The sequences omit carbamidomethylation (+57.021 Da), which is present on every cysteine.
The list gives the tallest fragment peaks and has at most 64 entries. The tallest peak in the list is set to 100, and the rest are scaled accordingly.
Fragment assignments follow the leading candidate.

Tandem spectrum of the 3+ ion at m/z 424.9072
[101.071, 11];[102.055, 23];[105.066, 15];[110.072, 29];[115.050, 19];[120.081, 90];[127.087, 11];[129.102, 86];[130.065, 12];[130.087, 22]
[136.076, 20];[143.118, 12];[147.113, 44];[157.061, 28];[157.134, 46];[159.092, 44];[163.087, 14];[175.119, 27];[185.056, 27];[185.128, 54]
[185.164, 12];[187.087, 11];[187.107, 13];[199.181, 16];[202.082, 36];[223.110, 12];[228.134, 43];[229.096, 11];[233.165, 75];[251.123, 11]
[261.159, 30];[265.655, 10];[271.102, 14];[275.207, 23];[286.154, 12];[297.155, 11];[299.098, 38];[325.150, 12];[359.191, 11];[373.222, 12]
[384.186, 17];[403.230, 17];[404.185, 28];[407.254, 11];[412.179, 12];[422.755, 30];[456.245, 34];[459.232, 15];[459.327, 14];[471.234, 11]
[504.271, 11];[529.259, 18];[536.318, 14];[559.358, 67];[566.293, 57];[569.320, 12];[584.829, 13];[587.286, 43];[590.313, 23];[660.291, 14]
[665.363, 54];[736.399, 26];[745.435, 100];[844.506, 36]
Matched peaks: y6+ = 745.435; y1-H2O+ = 129.102; y5+ = 559.358; y1+ = 147.113; Imm-W = 159.092; internal GGI = 228.134; b4-NH3+ = 299.098; y7+ = 844.506; b2+ = 202.082; y7++ = 422.755; b2-NH3+ = 185.056; y2+ = 275.207; y1-NH3+ = 130.087; y10++ = 536.318; y11-NH3++ = 584.829; b5-NH3+ = 412.179; y6++ = 373.222; internal WGNI = 471.234
Sequence: SNGGIVWGNIKK (99%)
PTMs: none; Calculated monoisotopic mass: 1271.6986 Da; Error: +0.9 ppm; Explained intensity: 38%; Bonds covered: 6 of 11; Organism: Homo sapiens; Stretches of unproven order: S1-N2, G3-I5, G8-I10

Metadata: The biological source of the sample is Homo sapiens. Sample conditions: strain: U2OS; treatment: hydroxyurea; time: 24 h; extract: His10-SUMO-2 conjugate purification (denaturing). The peptides result from digestion with trypsin. How were the ions fragmented? By HCD.